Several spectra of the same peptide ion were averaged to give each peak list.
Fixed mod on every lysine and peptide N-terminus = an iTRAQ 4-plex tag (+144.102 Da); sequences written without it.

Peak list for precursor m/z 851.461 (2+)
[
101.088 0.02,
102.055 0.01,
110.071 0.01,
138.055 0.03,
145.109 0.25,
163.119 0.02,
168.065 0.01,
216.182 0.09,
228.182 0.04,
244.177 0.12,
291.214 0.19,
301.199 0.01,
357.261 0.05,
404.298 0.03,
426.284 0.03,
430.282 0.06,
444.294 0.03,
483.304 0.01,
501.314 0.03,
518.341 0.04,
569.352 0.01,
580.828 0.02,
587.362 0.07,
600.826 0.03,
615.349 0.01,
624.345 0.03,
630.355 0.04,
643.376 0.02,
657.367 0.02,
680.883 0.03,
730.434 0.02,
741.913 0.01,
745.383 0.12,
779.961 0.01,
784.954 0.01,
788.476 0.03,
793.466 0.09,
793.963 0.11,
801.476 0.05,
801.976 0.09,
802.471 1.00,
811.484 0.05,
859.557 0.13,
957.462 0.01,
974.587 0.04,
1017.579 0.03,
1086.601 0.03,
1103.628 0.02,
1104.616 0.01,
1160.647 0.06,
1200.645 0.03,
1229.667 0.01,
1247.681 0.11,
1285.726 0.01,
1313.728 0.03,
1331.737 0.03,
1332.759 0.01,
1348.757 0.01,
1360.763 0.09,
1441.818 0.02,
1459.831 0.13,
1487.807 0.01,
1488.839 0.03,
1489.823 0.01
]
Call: VLSGEDKS[Phospho]NIK
Posterior probability: 0.99
Other candidates: none
PTMs: phosphorylation on S8
Formula: C62[13C]9H125N17[15N]3O25P
Calculated monoisotopic mass: 1700.9075 Da
Bond coverage: 10 of 10
Source protein: Hemoglobin subunit alpha (Hba, P01942)
Protein positions: 2-12
Organism: Mus musculus
Annotated peaks:
291.214,y1
404.298,y2
518.341,y3
244.177,b1
357.261,b2
444.294,b3
501.314,b4
630.355,b5
745.383,b6
1017.579,b7
587.362,y4-H3PO4
859.557,y5-H3PO4
430.282,y5-H3PO4++
974.587,y6-H3PO4
1103.628,y7-H3PO4
1160.647,y8-H3PO4
580.828,y8-H3PO4++
1247.681,y9-H3PO4
624.345,y9-H3PO4++
1360.763,y10-H3PO4
680.883,y10-H3PO4++
426.284,b3-H2O
483.304,b4-H2O
1086.601,b8-H3PO4
1200.645,b9-H3PO4
600.826,b9-H3PO4++
1313.728,b10-H3PO4
657.367,b10-H3PO4++
216.182,a1
802.471,precursor-H3PO4++
102.055,immonium E
145.109,whole tag
1104.616,y7-H3PO4 isotope

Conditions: The sample is from Mus musculus. Ion dissociation was performed by HCD.